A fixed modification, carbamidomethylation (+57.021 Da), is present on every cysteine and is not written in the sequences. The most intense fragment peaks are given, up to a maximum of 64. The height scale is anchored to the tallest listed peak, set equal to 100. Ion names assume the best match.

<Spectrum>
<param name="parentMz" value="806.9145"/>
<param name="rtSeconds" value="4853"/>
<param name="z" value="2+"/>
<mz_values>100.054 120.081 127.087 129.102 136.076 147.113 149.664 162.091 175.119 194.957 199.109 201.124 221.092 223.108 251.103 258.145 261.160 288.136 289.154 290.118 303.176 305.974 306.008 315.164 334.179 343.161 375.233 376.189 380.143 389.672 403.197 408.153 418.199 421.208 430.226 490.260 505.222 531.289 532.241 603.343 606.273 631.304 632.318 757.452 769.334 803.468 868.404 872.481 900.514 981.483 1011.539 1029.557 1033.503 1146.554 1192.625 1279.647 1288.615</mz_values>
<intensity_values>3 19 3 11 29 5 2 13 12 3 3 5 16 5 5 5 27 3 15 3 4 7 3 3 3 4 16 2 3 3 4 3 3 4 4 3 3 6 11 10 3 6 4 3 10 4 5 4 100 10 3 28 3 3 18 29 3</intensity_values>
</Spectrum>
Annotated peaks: 175.119 -> y1 +R | 375.233 -> y3 +SI | 490.260 -> y4 +D | 603.343 -> y5 +L | 803.468 -> y7 +TV | 900.514 -> y8 +P | 1029.557 -> y9 +E | 1192.625 -> y10 +Y | 1279.647 -> y11 +S | 221.092 -> b2 +YG | 334.179 -> b3 +L | 421.208 -> b4 +S | 1011.539 -> y9-H2O | 403.197 -> b4-H2O | 199.109 -> int(PT) | 201.124 -> int(LS) | 223.108 -> int(SY-CO) | 251.103 -> int(SY) | 258.145 -> int(GLS) | 380.143 -> int(SYE) | 136.076 -> imm Y
Matches:
#1 YGLSYEPTVLDSIR | 99%
Chemical formula: C73H113N17O24 | Explained intensity: 59% | Backbone bonds with an ion: 10 of 13 | Protein match: L-seryl-tRNA(Sec) selenium transferase (selA, Q182I2) | Location: 273-286 | Protein's organism: Clostridioides difficile | Precursor neutral mass: 1611.814 Da | Residues whose order the peaks leave open: Y1-G2, T8-V9, S12-I13

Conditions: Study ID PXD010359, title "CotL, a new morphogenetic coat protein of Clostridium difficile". Sample organism: Clostridioides difficile 630. Sample details: strain: 630; material: spores; extract: total spore proteins, urea 8 M. The enzyme used for digestion was trypsin. Instrument and fragmentation method: Q Exactive HF, HCD.